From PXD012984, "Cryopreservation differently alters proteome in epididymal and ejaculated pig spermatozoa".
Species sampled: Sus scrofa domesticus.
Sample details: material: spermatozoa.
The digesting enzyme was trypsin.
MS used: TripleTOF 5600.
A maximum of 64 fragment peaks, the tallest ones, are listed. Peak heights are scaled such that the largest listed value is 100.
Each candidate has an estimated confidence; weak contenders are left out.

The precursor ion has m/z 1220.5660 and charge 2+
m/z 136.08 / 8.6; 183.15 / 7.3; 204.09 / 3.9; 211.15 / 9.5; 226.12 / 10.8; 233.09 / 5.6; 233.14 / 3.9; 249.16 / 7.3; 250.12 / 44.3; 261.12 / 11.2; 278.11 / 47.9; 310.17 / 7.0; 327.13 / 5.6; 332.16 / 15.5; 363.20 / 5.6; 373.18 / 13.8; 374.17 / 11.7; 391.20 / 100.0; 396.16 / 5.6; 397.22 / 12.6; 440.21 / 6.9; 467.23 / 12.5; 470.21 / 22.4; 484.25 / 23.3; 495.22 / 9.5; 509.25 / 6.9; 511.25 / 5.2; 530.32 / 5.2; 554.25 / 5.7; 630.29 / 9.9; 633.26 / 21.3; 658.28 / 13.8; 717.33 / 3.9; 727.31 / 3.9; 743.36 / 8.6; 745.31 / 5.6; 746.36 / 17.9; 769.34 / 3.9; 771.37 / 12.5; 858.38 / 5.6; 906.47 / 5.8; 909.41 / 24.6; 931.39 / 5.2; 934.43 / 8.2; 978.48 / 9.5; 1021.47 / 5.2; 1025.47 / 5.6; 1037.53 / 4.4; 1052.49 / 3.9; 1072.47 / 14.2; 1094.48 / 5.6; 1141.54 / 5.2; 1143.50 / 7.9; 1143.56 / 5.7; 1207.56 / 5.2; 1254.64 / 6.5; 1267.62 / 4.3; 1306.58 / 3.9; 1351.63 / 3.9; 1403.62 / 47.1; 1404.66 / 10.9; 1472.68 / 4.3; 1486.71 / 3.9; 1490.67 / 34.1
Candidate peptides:
* NYLYPIWSPYAYYLYC[+57.0215]YK - 99%
Mods: carbamidomethylation on C16; Elemental formula: C123H158N22O29S; Calculated mass: 2439.1286 Da; Precursor error: -4.6 ppm; Explained intensity: 71%; Backbone bonds with an ion: 13 of 17; Protein: Ornithine decarboxylase antizyme 3 (OAZ3, A0A8D0LJ43); Residues: 23-40; Neutral mass: 2439.117 Da; Order taken from the database: N1-Y2, P5-W7, Y17-K18
Peak annotations:
mz,ion
310.17,y2
470.21,y3
633.26,y4
746.36,y5
909.41,y6
1072.47,y7
1143.50,y8
1306.58,y9
1403.62,y10
1490.67,y11
1025.47,y15^2
278.11,b2
391.20,b3
554.25,b4
1472.68,y11-H2O
373.18,b3-H2O
374.17,b3-NH3
1351.63,b11-NH3
250.12,a2
363.20,a3
261.12,int. YP
327.13,int. YY
397.22,int. PIW
440.21,int. YLY
484.25,int. PIWS
495.22,int. PYAY
511.25,int. AYYL
658.28,int. PYAYY
771.37,int. PYAYYL
136.08,immonium Y